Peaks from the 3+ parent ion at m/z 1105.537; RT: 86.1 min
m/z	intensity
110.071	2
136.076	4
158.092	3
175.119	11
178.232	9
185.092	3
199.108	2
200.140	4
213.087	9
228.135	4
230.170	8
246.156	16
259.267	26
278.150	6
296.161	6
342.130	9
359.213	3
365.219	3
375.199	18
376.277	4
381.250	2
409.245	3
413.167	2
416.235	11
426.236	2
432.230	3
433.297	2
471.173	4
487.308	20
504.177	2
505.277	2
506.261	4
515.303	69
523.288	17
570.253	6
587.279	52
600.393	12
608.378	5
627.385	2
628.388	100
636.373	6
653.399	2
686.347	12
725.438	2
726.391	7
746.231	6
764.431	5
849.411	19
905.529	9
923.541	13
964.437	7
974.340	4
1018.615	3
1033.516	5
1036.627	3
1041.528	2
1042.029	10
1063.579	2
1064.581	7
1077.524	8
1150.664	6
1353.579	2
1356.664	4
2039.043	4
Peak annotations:
136.076 immonium Y
158.092 y1-17
175.119 y1
185.092 int(PD-28)
199.108 int(PT)
200.140 int(IN-28)
213.087 int(PD)
228.135 int(IN)
230.170 cleaved tag
246.156 y2
278.150 int(PPT-18)
296.161 int(PPT)
342.130 int(PDE)
359.213 b1
375.199 y3
409.245 int(IPPT)
413.167 int(PDEA)
416.235 b2
426.236 int(PTIN)
471.173 int(PDEE)
487.308 a3
504.177 int(C(+57.02)DLD)
515.303 b3
523.288 int(PPTIN)
570.253 y5-17
587.279 y5
600.393 a4
628.388 b4
636.373 int(PPTINI)
686.347 y6
725.438 b5
746.231 int(PDEEC(+57.02)D)
849.411 y7
905.529 b7-18
923.541 b7
964.437 y8
1018.615 b8-18
1036.627 b8
1077.524 y9
1150.664 b9
Peptide matches:
1. (+229.16)-EGVIPPTINIQTPDEEC(+57.02)DLDYVPDEAR (confident, 99%)
Modified residues: a TMT 6/10/11-plex tag on the N-terminus and carbamidomethylation on C17
Monoisotopic mass: 3313.5863 Da
Matched intensity: 81%
Bonds covered: 16 of 26
Protein's organism: Bacillus subtilis

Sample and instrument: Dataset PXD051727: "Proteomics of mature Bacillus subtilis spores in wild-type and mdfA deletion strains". Source species: Bacillus subtilis PY79. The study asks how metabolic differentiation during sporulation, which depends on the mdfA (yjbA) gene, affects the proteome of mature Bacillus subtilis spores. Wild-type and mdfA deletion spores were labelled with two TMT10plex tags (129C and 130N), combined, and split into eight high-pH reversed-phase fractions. Conditions of this sample: strain: PY79; material: mature spores; extract: high pH reversed-phase peptide fraction; fraction: 2. Digest: trypsin. Acquisition instrument: Orbitrap Fusion.